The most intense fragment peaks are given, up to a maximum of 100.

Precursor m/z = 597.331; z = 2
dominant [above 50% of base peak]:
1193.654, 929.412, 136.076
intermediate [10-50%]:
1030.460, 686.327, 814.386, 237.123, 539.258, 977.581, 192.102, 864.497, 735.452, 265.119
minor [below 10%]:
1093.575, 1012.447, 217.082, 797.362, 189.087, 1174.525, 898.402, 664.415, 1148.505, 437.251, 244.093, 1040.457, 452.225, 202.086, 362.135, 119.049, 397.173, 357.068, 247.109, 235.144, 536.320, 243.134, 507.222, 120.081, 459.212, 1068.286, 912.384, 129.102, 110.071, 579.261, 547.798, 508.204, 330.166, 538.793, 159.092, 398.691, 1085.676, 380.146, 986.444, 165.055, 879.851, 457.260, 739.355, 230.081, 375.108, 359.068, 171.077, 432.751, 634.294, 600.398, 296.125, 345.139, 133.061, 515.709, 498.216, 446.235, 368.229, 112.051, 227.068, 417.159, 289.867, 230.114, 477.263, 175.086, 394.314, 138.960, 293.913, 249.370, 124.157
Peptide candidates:
1. SEIEAKVRYV (confidence 0.99)
Modifications: none; Monoisotopic mass: 1192.6452 Da; Intensity explained: 35%; Cleavages seen: 8 of 9; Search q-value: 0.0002; Protein match: Talin-1 (TLN1, Q9Y490); Protein positions: 290-299; Measured neutral mass: 1192.647 Da; Order not shown by the fragments: S1-E2
Peak assignments:
m/z 437.251: y3
m/z 536.320: y4
m/z 664.415: y5
m/z 735.452: y6
m/z 368.229: y6^2
m/z 864.497: y7
m/z 432.751: y7^2
m/z 977.581: y8
m/z 217.082: b2
m/z 330.166: b3
m/z 459.212: b4
m/z 457.260: b8^2
m/z 538.793: b9^2
m/z 189.087: a2
m/z 1193.654: p
m/z 136.076: immonium Y
Probably co-isolated: YTDQFSRNY/2 at m/z 597.26, with b2 265.119, y2 296.125, b3 380.146, y3 452.225, b4 508.204, y4 539.258, y5 686.327, y6 814.386, b7 898.402, y7 929.412, b8 1012.447, y8 1030.460

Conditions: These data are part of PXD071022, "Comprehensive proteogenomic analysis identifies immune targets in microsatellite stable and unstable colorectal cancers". Biological source: Homo sapiens. Sample conditions: material: primary tumor tissue (large intestine); clinical group: mucinous adenocarcinoma; extract: HLA class I peptides (W6/32 immunoprecipitation). Digestion protocol: none (no protease). Mass spectrometer: Orbitrap Ascend.